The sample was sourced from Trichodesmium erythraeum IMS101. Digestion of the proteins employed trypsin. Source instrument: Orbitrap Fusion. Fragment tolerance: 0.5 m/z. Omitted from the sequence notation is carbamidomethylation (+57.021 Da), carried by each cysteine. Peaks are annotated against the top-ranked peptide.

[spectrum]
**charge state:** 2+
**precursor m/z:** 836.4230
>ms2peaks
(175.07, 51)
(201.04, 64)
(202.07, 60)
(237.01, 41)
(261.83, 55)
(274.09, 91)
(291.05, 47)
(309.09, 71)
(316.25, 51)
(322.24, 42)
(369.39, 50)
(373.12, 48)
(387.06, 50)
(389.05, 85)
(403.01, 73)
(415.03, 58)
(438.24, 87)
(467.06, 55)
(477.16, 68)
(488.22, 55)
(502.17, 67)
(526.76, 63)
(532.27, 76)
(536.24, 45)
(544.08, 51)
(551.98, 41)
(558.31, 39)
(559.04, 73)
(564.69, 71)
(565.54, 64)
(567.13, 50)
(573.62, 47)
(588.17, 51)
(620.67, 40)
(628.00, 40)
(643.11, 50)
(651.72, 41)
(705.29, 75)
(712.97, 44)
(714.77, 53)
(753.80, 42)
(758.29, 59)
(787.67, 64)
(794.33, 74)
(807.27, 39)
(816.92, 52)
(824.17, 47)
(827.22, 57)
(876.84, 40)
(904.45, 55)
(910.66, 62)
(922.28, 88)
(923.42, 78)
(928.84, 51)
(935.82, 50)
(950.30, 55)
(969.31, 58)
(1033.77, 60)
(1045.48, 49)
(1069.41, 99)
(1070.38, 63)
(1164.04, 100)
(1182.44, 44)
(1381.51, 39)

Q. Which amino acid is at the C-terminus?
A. R, that is, arginine.

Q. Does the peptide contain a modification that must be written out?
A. Negative.

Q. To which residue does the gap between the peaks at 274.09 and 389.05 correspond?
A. Observed 114.96, residue mass 115.03, matched to aspartate (D).

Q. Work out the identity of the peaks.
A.
mz,ion
175.07,y1
274.09,y2
389.05,y3
502.17,y4
922.28,y7
1069.41,y8
1182.44,y9
201.04,a2
827.22,parent-H2O(2+)
1070.38,y8 isotope

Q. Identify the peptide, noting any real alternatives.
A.
* DIFNLFEQYIDVR (confidence 99%)

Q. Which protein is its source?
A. Na-Ca exchanger/integrin-beta4 (Tery_0100, Q11A72), residues 351 to 363.